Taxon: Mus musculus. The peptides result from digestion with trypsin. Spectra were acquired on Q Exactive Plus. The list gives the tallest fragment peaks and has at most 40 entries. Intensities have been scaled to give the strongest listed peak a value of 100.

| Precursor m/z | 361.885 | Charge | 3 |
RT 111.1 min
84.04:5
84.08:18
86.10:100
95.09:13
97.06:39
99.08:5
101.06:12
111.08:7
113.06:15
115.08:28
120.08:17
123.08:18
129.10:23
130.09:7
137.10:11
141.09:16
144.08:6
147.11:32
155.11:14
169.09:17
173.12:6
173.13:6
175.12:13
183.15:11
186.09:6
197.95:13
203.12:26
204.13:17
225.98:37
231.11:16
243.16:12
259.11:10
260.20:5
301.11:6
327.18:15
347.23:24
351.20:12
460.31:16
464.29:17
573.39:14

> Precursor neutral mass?
Subtract 1.00728 from the m/z and multiply the result by 3: 1082.633 Da.

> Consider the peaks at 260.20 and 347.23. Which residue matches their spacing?
The gap equals 87.03 and corresponds to serine (S), which has a residue mass of 87.03.

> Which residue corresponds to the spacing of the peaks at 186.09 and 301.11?
Spacing 115.02 -> aspartate (D), residue mass 115.03.

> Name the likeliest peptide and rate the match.
NADPILISLK 0.99

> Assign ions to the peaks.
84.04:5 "unknown"
84.08:18 "K-NH3 immonium"
86.10:100 "L/I immonium"
95.09:13 "unknown"
97.06:39 "unknown"
99.08:5 "unknown"
101.06:12 "unknown"
111.08:7 "unknown"
113.06:15 "unknown"
115.08:28 "unknown"
120.08:17 "unknown"
123.08:18 "unknown"
129.10:23 "y1-H2O"
130.09:7 "y1-NH3"
137.10:11 "unknown"
141.09:16 "unknown"
144.08:6 "unknown"
147.11:32 "y1"
155.11:14 "unknown"
169.09:17 "unknown"
173.12:6 "unknown"
173.13:6 "unknown"
175.12:13 "unknown"
183.15:11 "unknown"
186.09:6 "b2"
197.95:13 "unknown"
203.12:26 "unknown"
204.13:17 "unknown"
225.98:37 "unknown"
231.11:16 "unknown"
243.16:12 "unknown"
259.11:10 "unknown"
260.20:5 "y2"
301.11:6 "b3"
327.18:15 "unknown"
347.23:24 "y3"
351.20:12 "unknown"
460.31:16 "y4"
464.29:17 "unknown"
573.39:14 "y5"

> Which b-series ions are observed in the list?
b2 and b3.

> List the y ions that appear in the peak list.
y1, y2, y3, y4 and y5.

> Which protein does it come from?
Coronin-1C (Coro1c, Q9WUM4), residues 382 to 391.

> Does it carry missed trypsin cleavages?
No.